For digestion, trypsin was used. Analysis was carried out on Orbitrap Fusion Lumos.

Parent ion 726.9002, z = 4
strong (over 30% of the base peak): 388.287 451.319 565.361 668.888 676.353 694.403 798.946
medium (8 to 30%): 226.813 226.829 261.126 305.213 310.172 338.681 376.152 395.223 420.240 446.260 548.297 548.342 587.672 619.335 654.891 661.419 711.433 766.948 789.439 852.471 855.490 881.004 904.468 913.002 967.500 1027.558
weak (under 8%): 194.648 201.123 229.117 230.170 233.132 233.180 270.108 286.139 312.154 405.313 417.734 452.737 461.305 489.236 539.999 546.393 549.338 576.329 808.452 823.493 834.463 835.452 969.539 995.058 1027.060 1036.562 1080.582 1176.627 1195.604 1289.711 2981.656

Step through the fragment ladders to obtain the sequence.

The neutral mass of the precursor (m/z 726.9002, 4+) is 2903.572 Da.

Reading the y ions from the C-terminus, with water plus a proton (19.018) as the start:
y1 451.319: +432.301 = K(+304.21)
y2 565.361: +114.042 = N
y3 694.403: +129.042 = E
y5 852.471: +158.068 = tentatively A + S, or G + T, order unknown
y6 967.500: +115.029 = D
y7 1080.582: +113.082 = L/I
y8 1195.604: +115.022 = D
From: last y ion; to: whole peptide (MH+); difference: 1708.97 = residues left unassigned

b series, N-terminal end first, starting from the mass of a proton (1.007):
b1 420.240: +419.233 = D with the terminal +304.21
b2 548.297: +128.057 = Q
b3 619.335: +71.038 = A
b4 676.353: +57.018 = G
b5 789.439: +113.086 = L/I
b6 904.468: +115.029 = D

Across the two ladders, b 904.468 to the complement of y 1195.604: 805.51 = residues left unassigned

What the steps support is [+304.2071]-DQAGLD{805.51}DLD{158.068}ENK[+304.2071]; they leave the rest open. Any L could be I.

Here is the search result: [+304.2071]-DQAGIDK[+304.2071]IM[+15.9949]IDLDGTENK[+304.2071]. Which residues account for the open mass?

K[+304.2071]IM[+15.9949]I accounts for the 805.51 gap (calc. 805.506).
GT accounts for the 158.068 gap (calc. 158.069).
Peptide mass: 2903.573 Da (calculated).

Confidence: 99%
Ions assigned: 201.123: ID-CO internal, 229.117: ID internal, 233.132: IM[+15.9949]-CO internal, 261.126: IM[+15.9949] internal, 286.139: GID internal, 305.213: cleaved tag, 376.152: M[+15.9949]ID internal, 417.734: y5-H2O++, 420.240: b1, 451.319: y1, 489.236: IM[+15.9949]ID internal, 546.393: K[+304.2071]I internal, 548.297: b2, 565.361: y2, 619.335: b3, 661.419: IDK[+304.2071] internal, 668.888: b7++, 676.353: b4, 694.403: y3, 789.439: b5, 798.946: b9++, 808.452: DK[+304.2071]IM[+15.9949] internal, 834.463: y5-H2O, 835.452: y5-NH3, 852.471: y5, 855.490: b10++, 904.468: b6, 913.002: b11++, 967.500: y6, 969.539: b12++, 1027.060: b13++, 1027.558: b13++ isotope, 1080.582: y7, 1195.604: y8